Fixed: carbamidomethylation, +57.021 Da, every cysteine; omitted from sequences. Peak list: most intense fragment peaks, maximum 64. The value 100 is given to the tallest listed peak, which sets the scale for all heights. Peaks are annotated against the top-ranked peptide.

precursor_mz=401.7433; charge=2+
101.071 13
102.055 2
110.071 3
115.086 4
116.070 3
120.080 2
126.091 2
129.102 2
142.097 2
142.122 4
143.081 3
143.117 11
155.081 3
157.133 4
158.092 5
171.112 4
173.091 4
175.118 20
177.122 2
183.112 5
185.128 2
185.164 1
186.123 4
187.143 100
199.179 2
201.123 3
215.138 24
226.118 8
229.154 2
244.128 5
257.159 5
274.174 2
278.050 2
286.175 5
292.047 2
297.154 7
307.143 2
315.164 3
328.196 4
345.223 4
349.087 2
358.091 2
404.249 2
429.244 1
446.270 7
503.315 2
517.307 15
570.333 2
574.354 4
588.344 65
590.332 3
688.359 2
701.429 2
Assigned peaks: 175.118 [y1 +R], 345.223 [y3 +AV], 446.270 [y4 +T], 517.307 [y5 +A], 588.344 [y6 +A], 701.429 [y7 +L], 215.138 [b2 +TL], 286.175 [b3 +A], 158.092 [y1-NH3], 257.159 [y2-NH3], 328.196 [y3-NH3], 429.244 [y4-NH3], 570.333 [y6-H2O], 187.143 [a2], 115.086 [int(AA-CO)], 143.081 [int(AA)], 143.117 [int(AV-CO)], 155.081 [int(AT-H2O)], 157.133 [int(LA-CO)], 171.112 [int(AV)], 173.091 [int(AT)], 185.128 [int(LA)], 226.118 [int(AAT-H2O)], 244.128 [int(AAT)], 315.164 [int(AATA)]
Proposed sequence: TLAATAVR, 0.99
Modified residues: none
Formula: C34H63N11O11
Theoretical neutral mass: 801.4709 Da
Precursor mass error: +1.5 ppm
From protein: Uncharacterized protein (Bm17655, A0A4E9FK72)
Location: 76-83
Order not fixed by the main ion series: A6-V7

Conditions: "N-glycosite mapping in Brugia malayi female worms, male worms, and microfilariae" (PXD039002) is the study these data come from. Species sampled: Brugia malayi. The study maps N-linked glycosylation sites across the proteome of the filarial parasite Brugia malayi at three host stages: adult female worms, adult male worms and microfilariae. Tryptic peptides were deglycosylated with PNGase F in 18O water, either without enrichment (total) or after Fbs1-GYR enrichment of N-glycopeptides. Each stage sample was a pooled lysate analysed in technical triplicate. The sample: material: whole worms; time: adult female; treatment: PNGase F deglycosylation in 18O water; extract: total tryptic peptides (no enrichment). Enzymatic digestion was performed using trypsin. Instrument: Q Exactive (fragmentation by HCD).